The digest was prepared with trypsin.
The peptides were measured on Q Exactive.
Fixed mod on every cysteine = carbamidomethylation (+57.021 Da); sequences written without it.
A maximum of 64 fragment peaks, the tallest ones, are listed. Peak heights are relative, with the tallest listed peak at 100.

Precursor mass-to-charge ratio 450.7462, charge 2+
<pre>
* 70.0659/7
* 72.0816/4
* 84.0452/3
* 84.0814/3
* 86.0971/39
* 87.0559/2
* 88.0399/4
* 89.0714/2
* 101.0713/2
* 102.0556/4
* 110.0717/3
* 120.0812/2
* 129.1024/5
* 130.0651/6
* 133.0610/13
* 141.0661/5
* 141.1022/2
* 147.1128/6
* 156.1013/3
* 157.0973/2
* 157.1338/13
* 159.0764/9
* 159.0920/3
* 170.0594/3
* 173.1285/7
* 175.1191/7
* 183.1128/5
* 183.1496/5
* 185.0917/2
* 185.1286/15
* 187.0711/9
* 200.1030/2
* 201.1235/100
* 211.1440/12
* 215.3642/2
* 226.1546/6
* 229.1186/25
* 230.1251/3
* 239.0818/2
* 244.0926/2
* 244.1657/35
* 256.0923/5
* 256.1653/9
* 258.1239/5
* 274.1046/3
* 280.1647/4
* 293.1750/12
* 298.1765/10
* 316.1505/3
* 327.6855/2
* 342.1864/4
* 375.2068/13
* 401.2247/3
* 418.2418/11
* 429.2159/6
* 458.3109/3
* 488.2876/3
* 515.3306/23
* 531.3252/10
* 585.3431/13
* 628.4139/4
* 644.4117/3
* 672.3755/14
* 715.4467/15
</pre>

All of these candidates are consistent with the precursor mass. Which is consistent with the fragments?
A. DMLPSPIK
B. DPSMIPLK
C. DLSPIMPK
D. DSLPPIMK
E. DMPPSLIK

DLSPIMPK, option C. Matched b and y ion counts: 1 for A, 1 for B, 9 for C, 5 for D and 1 for E.

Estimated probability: 99%
Marked peaks: 70.0659 is imm P, 84.0814 is imm K-NH3, 86.0971 is imm L/I, 88.0399 is a1, 129.1024 is y1-H2O, 147.1128 is y1, 157.0973 is internal SP-CO, 183.1496 is internal PI-CO, 185.0917 is internal SP, 201.1235 is a2, 211.1440 is internal PI, 226.1546 is y2-H2O, 229.1186 is b2, 244.1657 is y2, 280.1647 is internal LSP-H2O, 293.1750 is y5 2+, 298.1765 is internal LSP, 316.1505 is b3, 327.6855 is y6-H2O 2+, 342.1864 is internal PIM, 375.2068 is y3, 429.2159 is internal SPIM, 488.2876 is y4, 585.3431 is y5, 672.3755 is y6
Likely also present: LAALLGVSR, charge 2, m/z 450.29; its peaks: 175.1191 is y1, 185.1286 is b2, 256.1653 is b3, 418.2418 is y4, 531.3252 is y5, 644.4117 is y6, 715.4467 is y7